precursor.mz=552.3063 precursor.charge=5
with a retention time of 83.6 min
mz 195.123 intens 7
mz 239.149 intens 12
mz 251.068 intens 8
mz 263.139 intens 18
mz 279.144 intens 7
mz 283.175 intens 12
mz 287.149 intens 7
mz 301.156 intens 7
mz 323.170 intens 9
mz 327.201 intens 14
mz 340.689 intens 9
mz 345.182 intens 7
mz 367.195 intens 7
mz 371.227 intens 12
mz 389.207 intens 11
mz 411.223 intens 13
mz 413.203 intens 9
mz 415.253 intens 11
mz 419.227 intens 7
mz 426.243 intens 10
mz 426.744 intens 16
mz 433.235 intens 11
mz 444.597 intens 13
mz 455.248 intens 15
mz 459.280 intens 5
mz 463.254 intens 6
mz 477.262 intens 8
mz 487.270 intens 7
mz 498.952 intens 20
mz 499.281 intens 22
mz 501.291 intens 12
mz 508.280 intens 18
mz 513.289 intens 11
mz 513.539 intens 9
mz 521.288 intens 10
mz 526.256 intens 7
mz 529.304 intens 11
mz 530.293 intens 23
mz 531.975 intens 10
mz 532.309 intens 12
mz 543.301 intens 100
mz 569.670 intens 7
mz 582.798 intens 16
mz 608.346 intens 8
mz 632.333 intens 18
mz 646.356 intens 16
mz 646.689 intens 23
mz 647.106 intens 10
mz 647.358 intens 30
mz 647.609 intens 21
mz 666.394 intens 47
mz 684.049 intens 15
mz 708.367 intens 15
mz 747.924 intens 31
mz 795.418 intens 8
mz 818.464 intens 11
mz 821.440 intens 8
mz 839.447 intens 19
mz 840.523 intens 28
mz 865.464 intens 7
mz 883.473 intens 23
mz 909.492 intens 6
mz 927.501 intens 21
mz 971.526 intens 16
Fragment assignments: 444.597 -> y11³⁺ | 498.952 -> y12³⁺ | 526.256 -> b10²⁺ | 531.975 -> y13³⁺ | 532.309 -> y13³⁺ 13C | 569.670 -> y14³⁺ | 582.798 -> b11²⁺ | 632.333 -> b12²⁺ | 646.356 -> y16³⁺ | 646.689 -> y16³⁺ 13C | 666.394 -> y11²⁺ | 684.049 -> y17³⁺ | 708.367 -> b7 | 747.924 -> y12²⁺
Interpretation: TAVHDAILDDLVYPTEIVGKRIRY
Conf.: 0.90
Modified residues: none | Error: +3.3 ppm | Intensity explained: 26% | Bonds covered: 6 of 23 | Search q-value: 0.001 | Protein match: 40S ribosomal protein S7 (CHLRE_12g498900v5, A8JGI9) | Neutral mass: 2756.495 Da | Order not fixed by the main ion series: T1-I7, P14-Y24

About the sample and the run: Sample: Chlamydomonas reinhardtii. Co-fractionation and crosslinking mass spectrometry to discover conserved protein complexes in Chlamydomonas reinhardtii. A native cell extract was separated by size exclusion chromatography. Each fraction was crosslinked with DSSO and digested with trypsin or chymotrypsin, and each digest was run twice. Recorded for this sample: run type: fraction series; strain: UTEX 90; material: whole-cell native extract; treatment: DSSO crosslinking (0.5 mM, 1 hour); extract: size exclusion chromatography fraction of native extract; fraction: SEC fraction 6. Digestion of the proteins employed chymotrypsin. Precursors were fragmented using CID; instrument: Orbitrap Fusion Lumos.